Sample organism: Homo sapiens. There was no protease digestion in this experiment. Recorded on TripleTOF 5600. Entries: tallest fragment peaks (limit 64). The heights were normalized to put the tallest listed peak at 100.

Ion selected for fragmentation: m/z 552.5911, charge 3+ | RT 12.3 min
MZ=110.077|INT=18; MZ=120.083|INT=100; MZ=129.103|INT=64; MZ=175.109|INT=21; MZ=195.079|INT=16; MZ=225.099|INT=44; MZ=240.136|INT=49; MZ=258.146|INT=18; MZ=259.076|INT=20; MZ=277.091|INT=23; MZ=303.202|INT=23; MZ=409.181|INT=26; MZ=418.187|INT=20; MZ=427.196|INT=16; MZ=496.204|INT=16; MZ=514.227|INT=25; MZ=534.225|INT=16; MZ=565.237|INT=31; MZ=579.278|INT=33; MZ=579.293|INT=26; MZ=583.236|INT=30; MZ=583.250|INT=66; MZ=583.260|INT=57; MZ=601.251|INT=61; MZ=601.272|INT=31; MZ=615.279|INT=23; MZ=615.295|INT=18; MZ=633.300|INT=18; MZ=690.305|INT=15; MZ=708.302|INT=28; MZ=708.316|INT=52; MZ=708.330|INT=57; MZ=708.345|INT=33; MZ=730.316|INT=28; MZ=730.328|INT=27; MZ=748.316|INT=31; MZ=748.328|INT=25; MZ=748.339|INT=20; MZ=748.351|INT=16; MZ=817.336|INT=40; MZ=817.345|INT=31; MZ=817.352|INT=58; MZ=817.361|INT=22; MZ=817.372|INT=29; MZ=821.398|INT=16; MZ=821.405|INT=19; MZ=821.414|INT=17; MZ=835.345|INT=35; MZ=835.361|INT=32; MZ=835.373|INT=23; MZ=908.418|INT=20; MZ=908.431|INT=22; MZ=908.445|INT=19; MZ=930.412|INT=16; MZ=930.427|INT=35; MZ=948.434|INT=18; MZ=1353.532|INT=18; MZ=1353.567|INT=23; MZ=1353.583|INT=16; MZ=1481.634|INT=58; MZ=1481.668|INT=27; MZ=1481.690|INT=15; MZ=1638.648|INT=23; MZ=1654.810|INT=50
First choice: HSTTSSFSIEM[Oxidation]EKVG (confident, 99%)
PTMs: oxidation on M11 | Theoretical neutral mass: 1654.7509 Da | Cleavages seen: 10 of 14 | From protein: Nuclear receptor coactivator 4 (NCOA4, Q13772) | Location: 275-289 | Neutral mass: 1654.751 Da | Stretches of unproven order: H1-S2, M11-E12, V14-G15
Peak labels: 120.083 = immonium F, 583.250 = b6-H2O, 601.251 = b6, 708.330 = y6, 240.136 = int. EK-H2O, 225.099 = b2, 930.427 = b9-H2O, 579.278 = y5, 835.361 = b8, 817.345 = b8-H2O, 730.316 = b7-H2O, 1481.668 = b13, 409.181 = b4-H2O, 514.227 = b5, 748.328 = b7, 303.202 = y3, 1353.567 = b12, 175.109 = y2, 418.187 = b8++, 908.445 = y8, 821.405 = y7, 948.434 = b9, 615.295 = y11++, 258.146 = int. EK, 427.196 = b4, 534.225 = int. EM[Oxidation]EK, 690.305 = y6-H2O